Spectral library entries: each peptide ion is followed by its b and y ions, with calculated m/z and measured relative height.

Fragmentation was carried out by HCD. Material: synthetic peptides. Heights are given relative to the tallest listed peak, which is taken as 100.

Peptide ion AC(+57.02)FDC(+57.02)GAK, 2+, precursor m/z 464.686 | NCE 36
147.113/32(y1+)  218.150/14(y2+)  232.075/28(b2+)  275.171/50(y3+)  429.168/4(y7++)  435.202/84(y4+)  550.229/100(y5+)  697.297/95(y6+)  857.328/4(y7+)

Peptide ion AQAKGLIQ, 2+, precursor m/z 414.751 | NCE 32
147.076/100(y1+)  200.103/35(b2+)  260.160/14(y2+)  271.140/9(b3+)  373.245/1(y3+)  399.235/3(b4+)  430.266/1(y4+)  456.257/11(b5+)  558.361/8(y5+)  569.341/36(b6+)
629.398/30(y6+)  682.425/9(b7+)

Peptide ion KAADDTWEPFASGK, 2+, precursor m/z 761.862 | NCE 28
147.113/9(y1+)  200.139/10(b2+)  204.134/24(y2+)  271.176/8(b3+)  291.166/43(y3+)  362.203/24(y4+)  368.187/3(y7++)  386.203/17(b4+)  459.204/3(b8++)  501.230/15(b5+)
507.730/6(b9++)  509.272/7(y5+)  602.278/7(b6+)  606.325/100(y6+)  735.367/19(y7+)  788.357/11(b7+)  917.400/44(b8+)  921.446/16(y8+)  1014.453/1(b9+)  1022.494/20(y9+)
1137.521/21(y10+)  1161.521/9(b10+)  1232.558/15(b11+)  1252.548/16(y11+)  1319.590/6(b12+)  1323.585/35(y12+)  1376.612/6(b13+)  1394.622/29(y13+)

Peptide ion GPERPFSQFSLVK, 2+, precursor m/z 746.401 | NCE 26
147.113/64(y1+)  246.181/69(y2+)  359.265/17(y3+)  440.225/37(b4+)  446.297/19(y4+)  450.222/6(b8++)  523.756/8(b9++)  567.272/62(b10++)  604.843/30(y10++)  623.814/100(b11++)
669.364/7(y11++)  673.349/59(b12++)  899.437/26(b8+)  1046.505/9(b9+)  1052.578/29(y9+)  1133.537/30(b10+)  1246.621/90(b11+)  1345.690/76(b12+)

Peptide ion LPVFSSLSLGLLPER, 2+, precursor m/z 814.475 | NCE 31
175.119/10(y1+)  211.144/47(b2+)  310.213/24(b3+)  401.214/36(y3+)  457.281/11(b4+)  514.298/16(y4+)  544.313/4(b5+)  627.382/8(y5+)  631.345/5(b6+)  684.404/40(y6+)
744.429/1(b7+)  757.932/10(y14++)  797.488/20(y7+)  831.461/2(b8+)  884.520/59(y8+)  997.604/24(y9+)  1001.567/3(b10+)  1084.636/41(y10+)  1114.651/3(b11+)  1171.668/78(y11+)
1227.735/2(b12+)  1318.737/100(y12+)  1417.805/38(y13+)  1514.858/5(y14+)

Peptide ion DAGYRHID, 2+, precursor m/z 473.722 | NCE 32
134.045/11(y1+)  187.071/25(b2+)  244.093/9(b3+)  247.129/20(y2+)  350.662/38(b6++)  380.690/22(y6++)  384.188/7(y3+)  407.204/11(b7++)  416.209/43(y7++)  540.289/13(y4+)
563.257/38(b5+)  700.316/95(b6+)  703.352/21(y5+)  760.374/100(y6+)  831.411/6(y7+)

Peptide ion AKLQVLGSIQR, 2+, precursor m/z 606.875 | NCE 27
175.119/10(y1+)  200.139/58(b2+)  303.178/6(y2+)  313.223/25(b3+)  416.262/4(y3+)  441.282/11(b4+)  450.767/2(y8++)  503.294/13(y4+)  507.309/6(y9++)  540.350/25(b5+)
560.315/85(y5+)  571.356/26(y10++)  653.434/27(b6+)  673.399/95(y6+)  710.456/5(b7+)  772.468/77(y7+)  797.488/3(b8+)  900.526/82(y8+)  910.572/2(b9+)  1013.610/100(y9+)
1038.631/4(b10+)

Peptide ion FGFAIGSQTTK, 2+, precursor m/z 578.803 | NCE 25
147.113/4(y1+)  205.097/23(b2+)  248.160/4(y2+)  349.208/6(y3+)  352.166/49(b3+)  367.706/5(y7++)  403.224/1(y8++)  423.203/49(b4+)  476.759/17(y9++)  477.267/9(y4+)
505.269/1(y10++)  536.287/15(b5+)  564.299/11(y5+)  593.308/2(b6+)  621.320/100(y6+)  734.404/47(y7+)  805.441/34(y8+)  952.510/8(y9+)  1009.531/9(y10+)

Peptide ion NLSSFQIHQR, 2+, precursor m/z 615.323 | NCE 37
175.119/17(y1+)  228.134/33(b2+)  303.178/19(y2+)  315.166/5(b3+)  414.727/5(y6++)  440.236/40(y3+)  458.243/3(y7++)  501.759/4(y8++)  553.320/26(y4+)  681.379/29(y5+)
828.448/25(y6+)  915.480/39(y7+)  1002.512/100(y8+)  1115.596/1(y9+)

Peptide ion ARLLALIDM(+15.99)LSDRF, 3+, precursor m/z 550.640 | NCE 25
166.086/4(y1+)  263.179/2(b5++)  319.169/3(y5++)  319.721/9(b6++)  322.187/7(y2+)  376.263/8(b7++)  392.687/16(y6++)  433.777/17(b8++)  437.214/14(y3+)  450.200/28(y7++)
454.314/8(b4+)  506.742/13(y8++)  507.294/18(b9++)  524.246/100(y4+)  525.351/30(b5+)  563.284/2(y9++)  563.836/1(b10++)  607.352/2(b11++)  637.330/45(y5+)  638.435/95(b6+)
742.916/6(b13++)  751.519/32(b7+)  784.366/13(y6+)  866.546/18(b8+)  899.393/33(y7+)  1012.477/4(y8+)  1013.581/12(b9+)

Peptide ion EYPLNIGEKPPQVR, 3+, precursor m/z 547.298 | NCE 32
175.119/12(y1+)  250.153/2(y4++)  293.113/6(b2+)  298.679/25(y5++)  362.727/5(y6++)  455.759/26(y8++)  499.299/19(y4+)  512.301/18(y9++)  569.322/57(y10++)  596.352/85(y5+)
625.864/39(y11++)  674.391/100(y12++)  724.446/14(y6+)  853.489/5(y7+)  910.510/35(y8+)  1023.595/7(y9+)  1137.637/6(y10+)

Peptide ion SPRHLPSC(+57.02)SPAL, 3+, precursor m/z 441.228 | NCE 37
132.102/58(y1+)  185.092/14(b2+)  203.139/2(y2+)  239.630/2(b4++)  296.172/13(b5++)  300.192/3(y3+)  341.193/9(b3+)  344.698/16(b6++)  388.214/40(b7++)  468.229/17(b8++)
478.252/28(b4+)  511.745/15(b9++)  560.272/2(b10++)  591.336/100(b5+)  688.389/2(b6+)  775.421/13(b7+)  844.423/6(y8+)  935.452/3(b8+)  1022.484/9(b9+)